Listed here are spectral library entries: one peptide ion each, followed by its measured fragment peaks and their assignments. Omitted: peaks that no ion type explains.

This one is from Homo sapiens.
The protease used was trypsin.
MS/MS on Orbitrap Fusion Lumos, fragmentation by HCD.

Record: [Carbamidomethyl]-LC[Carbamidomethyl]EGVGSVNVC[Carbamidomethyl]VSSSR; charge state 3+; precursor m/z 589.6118
moz=102.054 ab=217 label=imm. E
moz=133.042 ab=515 label=imm. C(cam)
moz=143.117 ab=350 label=a1
moz=175.118 ab=649 label=y1
moz=214.118 ab=133 label=internal-GVG
moz=331.143 ab=188 label=b2
moz=349.183 ab=112 label=y3
moz=389.179 ab=139 label=y7-NH3^2
moz=436.215 ab=627 label=y4
moz=460.187 ab=120 label=b3
moz=517.207 ab=334 label=b4
moz=535.283 ab=468 label=y5
moz=616.274 ab=298 label=b5
moz=695.314 ab=999 label=y6
moz=742.318 ab=240 label=b7-H2O
moz=760.325 ab=134 label=b7
moz=794.383 ab=279 label=y7
moz=908.429 ab=349 label=y8
Confidence: fairly high, 90%

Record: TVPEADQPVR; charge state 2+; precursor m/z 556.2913
moz=101.071 ab=163 label=imm. Q
moz=173.129 ab=780 label=a2
moz=175.120 ab=460 label=y1
moz=199.109 ab=419 label=internal-PE-CO
moz=201.124 ab=200 label=b2
moz=227.104 ab=423 label=internal-PE
moz=257.164 ab=148 label=y2-NH3
moz=371.241 ab=206 label=y3
moz=456.235 ab=999 label=y8^2
moz=481.290 ab=130 label=y4-H2O
moz=499.300 ab=480 label=y4
moz=614.324 ab=168 label=y5
moz=685.362 ab=684 label=y6
moz=814.408 ab=442 label=y7
moz=911.458 ab=733 label=y8
Confidence: high, 99%